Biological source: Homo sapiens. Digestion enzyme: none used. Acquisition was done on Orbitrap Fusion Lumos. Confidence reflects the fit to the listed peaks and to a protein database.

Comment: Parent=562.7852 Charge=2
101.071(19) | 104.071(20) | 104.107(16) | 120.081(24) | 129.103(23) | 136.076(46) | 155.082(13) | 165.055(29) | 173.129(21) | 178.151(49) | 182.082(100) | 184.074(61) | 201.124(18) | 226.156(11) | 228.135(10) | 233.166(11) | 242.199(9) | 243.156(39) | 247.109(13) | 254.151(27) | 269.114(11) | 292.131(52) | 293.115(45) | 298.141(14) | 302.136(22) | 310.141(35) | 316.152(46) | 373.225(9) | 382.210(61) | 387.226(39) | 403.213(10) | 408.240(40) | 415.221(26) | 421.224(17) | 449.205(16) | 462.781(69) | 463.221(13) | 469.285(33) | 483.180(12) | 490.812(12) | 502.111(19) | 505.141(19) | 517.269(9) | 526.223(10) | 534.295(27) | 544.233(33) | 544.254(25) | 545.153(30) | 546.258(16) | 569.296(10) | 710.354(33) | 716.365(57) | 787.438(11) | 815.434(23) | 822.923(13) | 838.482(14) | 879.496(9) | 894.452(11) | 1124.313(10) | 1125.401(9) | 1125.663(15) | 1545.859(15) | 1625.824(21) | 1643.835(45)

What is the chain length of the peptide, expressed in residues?
Residue count: 10.

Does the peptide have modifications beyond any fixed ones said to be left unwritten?
No modifications to list.

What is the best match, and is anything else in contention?
LSDVFPGVQY
Assignment confidence: 99%
Also possible: none

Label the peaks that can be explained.
182.082 (y1+) | 382.210 (int. PGVQ) | 716.365 (b7+) | 292.131 (y2-H2O+) | 136.076 (imm. Y) | 316.152 (b3+) | 293.115 (y2-NH3+) | 387.226 (a4+) | 310.141 (y2+) | 710.354 (y6+) | 254.151 (int. PGV) | 415.221 (b4+) | 120.081 (imm. F) | 815.434 (b8+) | 302.136 (int. SDV) | 173.129 (a2+) | 101.071 (imm. Q) | 201.124 (b2+) | 449.205 (y4-NH3+) | 546.258 (y5-NH3+) | 298.141 (b3-H2O+) | 787.438 (a8+)